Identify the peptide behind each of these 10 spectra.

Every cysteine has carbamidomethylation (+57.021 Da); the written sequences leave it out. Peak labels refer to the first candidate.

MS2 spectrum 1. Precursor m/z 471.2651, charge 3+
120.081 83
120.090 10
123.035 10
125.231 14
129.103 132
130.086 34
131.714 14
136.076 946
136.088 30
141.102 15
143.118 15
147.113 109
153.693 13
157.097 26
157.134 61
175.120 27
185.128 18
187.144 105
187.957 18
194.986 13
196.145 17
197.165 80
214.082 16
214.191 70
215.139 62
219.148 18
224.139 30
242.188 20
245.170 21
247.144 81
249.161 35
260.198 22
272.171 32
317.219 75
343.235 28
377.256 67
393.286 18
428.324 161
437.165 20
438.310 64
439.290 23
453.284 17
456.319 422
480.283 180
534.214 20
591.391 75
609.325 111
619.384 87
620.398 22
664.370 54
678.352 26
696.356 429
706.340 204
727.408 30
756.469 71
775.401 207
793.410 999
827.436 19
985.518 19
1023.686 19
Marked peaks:
- 147.113: y1
- 260.198: y2
- 317.219: y3
- 480.283: y4
- 609.325: y5
- 696.356: y6
- 793.410: y7
- 242.188: b2
- 343.235: b3
- 456.319: b4
- 619.384: b5
- 129.103: y1-18
- 130.086: y1-17
- 678.352: y6-18
- 775.401: y7-18
- 438.310: b4-18
- 439.290: b4-17
- 214.191: a2
- 428.324: a4
- 591.391: a5
- 187.144: internal IT-28
- 215.139: internal IT
- 437.165: internal SEYG
- 136.076: Imm-Y
Proposed peptide: KITIYPSEYGLK (prob. 99%)
Calculated monoisotopic mass: 1410.7759 Da

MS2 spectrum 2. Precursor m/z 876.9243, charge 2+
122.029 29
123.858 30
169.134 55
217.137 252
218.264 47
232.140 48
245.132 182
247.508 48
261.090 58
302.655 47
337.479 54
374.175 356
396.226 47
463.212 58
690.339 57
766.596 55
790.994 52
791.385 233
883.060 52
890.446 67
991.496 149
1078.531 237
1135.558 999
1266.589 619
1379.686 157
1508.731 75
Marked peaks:
- 232.140: y2
- 463.212: y4
- 690.339: y6
- 791.385: y7
- 890.446: y8
- 991.496: y9
- 1078.531: y10
- 1135.558: y11
- 1266.589: y12
- 1379.686: y13
- 1508.731: y14
- 245.132: b2
- 374.175: b3
- 217.137: a2
- 261.090: internal ME
Proposed peptide: IMELMGSTVTQVACGR (prob. 99%)
Calculated monoisotopic mass: 1751.8368 Da | Protein's organism: Trichoplusia ni

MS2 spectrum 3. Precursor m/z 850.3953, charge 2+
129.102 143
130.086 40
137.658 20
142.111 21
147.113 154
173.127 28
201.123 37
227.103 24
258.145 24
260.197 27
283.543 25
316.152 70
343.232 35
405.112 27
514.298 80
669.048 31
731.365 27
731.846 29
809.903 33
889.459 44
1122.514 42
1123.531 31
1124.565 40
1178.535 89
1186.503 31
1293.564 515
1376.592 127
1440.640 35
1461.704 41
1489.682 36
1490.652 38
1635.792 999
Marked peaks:
- 147.113: y1
- 260.197: y2
- 1186.503: y9
- 514.298: b4
- 889.459: b7
- 1178.535: b9
- 1293.564: b10
- 129.102: y1-18
- 130.086: y1-17
- 343.232: y3-64
- 227.103: b2-18
- 1376.592: b11-64
- 1489.682: b12-64
Proposed peptide: [Acetyl]-TTIRPFMCEDM[Oxidation]LK (prob. 99%)
Calculated monoisotopic mass: 1698.7779 Da | Protein's organism: Trichoplusia ni

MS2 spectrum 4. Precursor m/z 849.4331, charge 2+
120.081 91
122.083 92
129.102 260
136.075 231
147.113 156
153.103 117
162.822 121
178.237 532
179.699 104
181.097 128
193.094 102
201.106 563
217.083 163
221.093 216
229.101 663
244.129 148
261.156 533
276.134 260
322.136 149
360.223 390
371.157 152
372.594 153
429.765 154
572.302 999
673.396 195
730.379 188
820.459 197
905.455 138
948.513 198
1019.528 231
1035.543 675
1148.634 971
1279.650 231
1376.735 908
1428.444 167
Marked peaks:
- 147.113: y1
- 261.156: y2
- 360.223: y3
- 673.396: y6
- 820.459: y7
- 948.513: y8
- 1035.543: y9
- 1148.634: y10
- 1279.650: y11
- 1376.735: y12
- 221.093: b2
- 322.136: b3
- 129.102: y1-18
- 244.129: y2-17
- 730.379: y13-18^2
- 193.094: a2
- 201.106: internal PM-28
- 229.101: internal PM
- 276.134: internal QF
- 120.081: Imm-F
- 136.075: Imm-Y
Proposed peptide: YGTPMLSQFAELVNK (prob. 99%)
Calculated monoisotopic mass: 1696.8494 Da

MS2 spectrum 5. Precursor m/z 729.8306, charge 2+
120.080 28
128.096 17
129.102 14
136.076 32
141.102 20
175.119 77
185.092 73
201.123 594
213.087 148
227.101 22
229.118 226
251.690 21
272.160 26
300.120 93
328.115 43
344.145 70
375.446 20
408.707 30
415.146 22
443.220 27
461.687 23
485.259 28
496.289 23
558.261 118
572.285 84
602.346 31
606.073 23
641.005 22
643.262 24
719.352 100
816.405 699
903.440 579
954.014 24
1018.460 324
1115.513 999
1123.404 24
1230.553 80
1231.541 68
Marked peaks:
- 175.119: y1
- 485.259: y3
- 572.285: y4
- 719.352: y5
- 816.405: y6
- 408.707: y6^2
- 903.440: y7
- 1018.460: y8
- 1115.513: y9
- 558.261: y9^2
- 1230.553: y10
- 229.118: b2
- 344.145: b3
- 643.262: b6
- 443.220: y7-18^2
- 201.123: a2
- 185.092: internal SP
- 213.087: internal DP
- 300.120: internal PDS
- 328.115: internal DPD
- 415.146: internal DPDS
- 120.080: Imm-F
- 136.076: Imm-Y
Proposed peptide: DLDPDSPFSFYR (prob. 99%)
Calculated monoisotopic mass: 1457.6463 Da | Protein's organism: Trichoplusia ni

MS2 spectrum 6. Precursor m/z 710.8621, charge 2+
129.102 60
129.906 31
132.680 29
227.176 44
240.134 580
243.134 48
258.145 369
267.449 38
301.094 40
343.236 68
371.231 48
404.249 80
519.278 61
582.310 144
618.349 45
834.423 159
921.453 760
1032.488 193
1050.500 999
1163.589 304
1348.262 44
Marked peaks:
- 404.249: y3
- 519.278: y4
- 618.349: y5
- 834.423: y7
- 921.453: y8
- 1050.500: y9
- 1163.589: y10
- 258.145: b3
- 371.231: b4
- 129.102: y1-18
- 1032.488: y9-18
- 240.134: b3-18
- 343.236: a4
- 227.176: internal LL
- 243.134: internal LE
Proposed peptide: GSLLESSEVDKEK (prob. 99%)
Calculated monoisotopic mass: 1419.7093 Da | Protein's organism: Trichoplusia ni

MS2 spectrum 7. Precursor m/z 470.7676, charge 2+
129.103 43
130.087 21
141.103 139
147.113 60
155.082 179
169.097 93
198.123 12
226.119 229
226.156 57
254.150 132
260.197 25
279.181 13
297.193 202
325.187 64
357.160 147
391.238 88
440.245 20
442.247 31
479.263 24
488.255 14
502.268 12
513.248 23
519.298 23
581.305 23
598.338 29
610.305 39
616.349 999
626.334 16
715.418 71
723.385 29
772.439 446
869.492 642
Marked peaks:
- 147.113: y1
- 260.197: y2
- 391.238: y3
- 519.298: y4
- 616.349: y5
- 715.418: y6
- 772.439: y7
- 869.492: y8
- 169.097: b2
- 226.119: b3
- 325.187: b4
- 129.103: y1-18
- 130.087: y1-17
- 502.268: y4-17
- 141.103: a2
- 198.123: a3
- 297.193: a4
- 155.082: internal PG
- 254.150: internal PGV
- 357.160: internal PQM
- 479.263: internal PGVPQ
- 610.305: internal PGVPQM
Proposed peptide: APGVPQMLK (prob. 99%)
Calculated monoisotopic mass: 939.5212 Da

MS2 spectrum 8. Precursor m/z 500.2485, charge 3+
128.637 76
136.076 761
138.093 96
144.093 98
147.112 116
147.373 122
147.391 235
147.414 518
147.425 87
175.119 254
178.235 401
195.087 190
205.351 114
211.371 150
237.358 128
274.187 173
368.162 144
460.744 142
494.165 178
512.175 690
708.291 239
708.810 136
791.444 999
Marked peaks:
- 175.119: y1
- 791.444: y6
- 195.087: b2
- 512.175: b5
- 708.291: b7
- 494.165: b5-18
- 136.076: Imm-Y
Proposed peptide: GHDSDPVYEPVKR (prob. 90%)
Calculated monoisotopic mass: 1497.7212 Da | Protein's organism: Trichoplusia ni

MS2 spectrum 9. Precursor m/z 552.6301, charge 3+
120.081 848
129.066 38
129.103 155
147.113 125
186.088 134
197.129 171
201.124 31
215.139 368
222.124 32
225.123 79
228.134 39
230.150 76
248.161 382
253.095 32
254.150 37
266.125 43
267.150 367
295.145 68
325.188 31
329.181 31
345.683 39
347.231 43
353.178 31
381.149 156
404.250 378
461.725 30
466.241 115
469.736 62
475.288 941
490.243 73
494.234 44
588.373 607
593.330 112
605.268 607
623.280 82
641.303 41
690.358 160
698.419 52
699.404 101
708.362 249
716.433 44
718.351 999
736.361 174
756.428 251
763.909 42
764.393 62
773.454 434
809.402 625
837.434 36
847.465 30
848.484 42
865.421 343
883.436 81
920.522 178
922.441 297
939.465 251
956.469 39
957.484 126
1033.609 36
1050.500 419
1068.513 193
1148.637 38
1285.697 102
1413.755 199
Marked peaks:
- 147.113: y1
- 248.161: y2
- 347.231: y3
- 404.250: y4
- 475.288: y5
- 588.373: y6
- 716.433: y7
- 773.454: y8
- 920.522: y9
- 1033.609: y10
- 1148.637: y11
- 1285.697: y12
- 1413.755: y14
- 623.280: b6
- 736.361: b7
- 883.436: b8
- 1068.513: b10
- 129.103: y1-18
- 230.150: y2-18
- 698.419: y7-18
- 699.404: y7-17
- 756.428: y8-17
- 225.123: b2-18
- 353.178: b4-18
- 490.243: b5-18
- 605.268: b6-18
- 718.351: b7-18
- 865.421: b8-18
- 922.441: b9-18
- 461.725: b9-18^2
- 1050.500: b10-18
- 215.139: a2
- 129.066: internal GA
- 186.088: internal GQ
- 201.124: internal VT
- 228.134: internal AGV
- 253.095: internal HD
- 266.125: internal GAH
- 329.181: internal AGVT
- 120.081: Imm-F
Proposed peptide: EIGAHDLFGQIAGVTK (prob. 99%)
Calculated monoisotopic mass: 1654.8679 Da | Protein's organism: Trichoplusia ni

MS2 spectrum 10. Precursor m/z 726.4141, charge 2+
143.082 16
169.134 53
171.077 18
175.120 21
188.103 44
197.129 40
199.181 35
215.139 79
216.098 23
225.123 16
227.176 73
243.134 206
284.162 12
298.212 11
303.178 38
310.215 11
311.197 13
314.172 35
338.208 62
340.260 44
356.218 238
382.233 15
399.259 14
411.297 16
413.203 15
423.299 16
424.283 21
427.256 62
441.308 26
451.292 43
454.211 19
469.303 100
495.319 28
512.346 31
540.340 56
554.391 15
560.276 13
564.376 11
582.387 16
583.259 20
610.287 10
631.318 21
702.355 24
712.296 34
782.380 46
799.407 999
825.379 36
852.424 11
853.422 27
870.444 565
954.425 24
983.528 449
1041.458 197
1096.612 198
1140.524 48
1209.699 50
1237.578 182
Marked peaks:
- 175.120: y1
- 303.178: y2
- 560.276: y4
- 631.318: y5
- 702.355: y6
- 799.407: y7
- 870.444: y8
- 983.528: y9
- 1096.612: y10
- 1209.699: y11
- 243.134: b2
- 356.218: b3
- 469.303: b4
- 582.387: b5
- 782.380: y7-17
- 853.422: y8-17
- 225.123: b2-18
- 338.208: b3-18
- 451.292: b4-18
- 564.376: b5-18
- 215.139: a2
- 441.308: a4
- 554.391: a5
- 143.082: internal AA
- 199.181: internal LL-28
- 227.176: internal LL
- 298.212: internal LLA
- 340.260: internal LLL
- 411.297: internal LLLA
Proposed peptide: ELLLLAPAAQEQR (prob. 99%)
Calculated monoisotopic mass: 1450.8144 Da | Protein's organism: Trichoplusia ni

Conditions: Species in the dataset: Spodoptera frugiperda and Trichoplusia ni. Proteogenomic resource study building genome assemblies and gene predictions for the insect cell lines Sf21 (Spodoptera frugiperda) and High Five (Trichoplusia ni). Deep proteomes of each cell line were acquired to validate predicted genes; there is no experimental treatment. The proteins underwent trypsin digestion. Fragment peaks have been charge-reduced to 1+ wherever their charge could be determined.